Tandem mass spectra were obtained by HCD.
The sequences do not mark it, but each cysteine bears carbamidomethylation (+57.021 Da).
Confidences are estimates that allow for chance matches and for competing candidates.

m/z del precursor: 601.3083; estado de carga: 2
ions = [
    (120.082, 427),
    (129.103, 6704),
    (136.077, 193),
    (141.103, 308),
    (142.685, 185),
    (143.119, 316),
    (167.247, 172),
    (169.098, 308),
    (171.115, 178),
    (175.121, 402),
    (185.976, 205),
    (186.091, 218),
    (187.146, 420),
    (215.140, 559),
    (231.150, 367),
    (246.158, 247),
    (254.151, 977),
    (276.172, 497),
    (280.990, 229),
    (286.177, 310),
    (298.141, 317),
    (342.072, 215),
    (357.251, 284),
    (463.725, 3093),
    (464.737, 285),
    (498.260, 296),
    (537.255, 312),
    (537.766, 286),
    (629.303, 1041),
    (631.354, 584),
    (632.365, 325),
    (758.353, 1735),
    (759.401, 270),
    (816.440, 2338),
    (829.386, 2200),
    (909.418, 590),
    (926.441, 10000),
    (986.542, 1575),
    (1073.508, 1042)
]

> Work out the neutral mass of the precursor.
Using (m/z − 1.00728) × 2, the mass is 1200.602 Da.

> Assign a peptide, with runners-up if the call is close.
KFPAEQYYR - 99%

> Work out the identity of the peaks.
175.121 is y1 | 629.303 is y4 | 758.353 is y5 | 829.386 is y6 | 926.441 is y7 | 463.725 is y7^2 | 1073.508 is y8 | 537.255 is y8^2 | 276.172 is b2 | 909.418 is y7-17 | 141.103 is PA-28 internal | 169.098 is PA internal | 298.141 is PAE internal | 120.082 is F immonium | 136.077 is Y immonium

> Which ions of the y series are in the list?
y1, y4, y5, y6, y7 and y8.